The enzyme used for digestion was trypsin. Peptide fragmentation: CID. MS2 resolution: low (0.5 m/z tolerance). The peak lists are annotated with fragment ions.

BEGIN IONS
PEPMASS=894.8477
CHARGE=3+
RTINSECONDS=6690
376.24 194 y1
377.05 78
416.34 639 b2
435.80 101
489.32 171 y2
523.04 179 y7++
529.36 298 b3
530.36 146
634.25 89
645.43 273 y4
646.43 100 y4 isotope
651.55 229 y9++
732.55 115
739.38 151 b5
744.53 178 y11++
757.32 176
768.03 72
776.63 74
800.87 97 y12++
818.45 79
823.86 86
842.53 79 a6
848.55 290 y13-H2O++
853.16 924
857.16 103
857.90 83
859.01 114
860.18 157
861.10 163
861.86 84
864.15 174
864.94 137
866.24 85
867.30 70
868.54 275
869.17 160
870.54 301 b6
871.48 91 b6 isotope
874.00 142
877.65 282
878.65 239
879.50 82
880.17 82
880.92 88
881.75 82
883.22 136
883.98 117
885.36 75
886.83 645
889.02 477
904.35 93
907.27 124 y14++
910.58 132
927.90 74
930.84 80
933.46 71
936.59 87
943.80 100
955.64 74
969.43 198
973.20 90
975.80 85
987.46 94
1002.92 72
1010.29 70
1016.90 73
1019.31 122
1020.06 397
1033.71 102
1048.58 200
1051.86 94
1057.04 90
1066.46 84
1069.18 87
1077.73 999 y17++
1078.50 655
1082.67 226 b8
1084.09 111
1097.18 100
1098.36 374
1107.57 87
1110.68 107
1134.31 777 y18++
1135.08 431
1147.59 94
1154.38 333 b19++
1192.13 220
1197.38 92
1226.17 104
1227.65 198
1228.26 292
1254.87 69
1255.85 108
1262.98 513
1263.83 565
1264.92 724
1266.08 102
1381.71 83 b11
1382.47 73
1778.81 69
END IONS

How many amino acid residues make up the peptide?
Number of residues: 20.

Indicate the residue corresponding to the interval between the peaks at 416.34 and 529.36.
The gap comes to 113.02. The residue that fits is leucine or isoleucine (L/I), residue mass 113.08.

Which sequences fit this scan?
{"[TMT6plex]-ADIPLMVIIGEQERNEGVIK[TMT6plex]": "99%"}

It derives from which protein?
Histidine--tRNA ligase, mitochondrial (Hars2, Q99KK9), residues 458 to 477.

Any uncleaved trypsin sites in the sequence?
The chain stayed uncut after R14, which makes 1.

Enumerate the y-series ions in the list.
y1, y2, y4, y7, y9, y11, y12, y14, y17 and y18.

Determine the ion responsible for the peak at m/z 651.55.
Ion: y9++. m/z: 651.55. Corresponds to the last 9 residues (QERNEGVIK), charge 2+.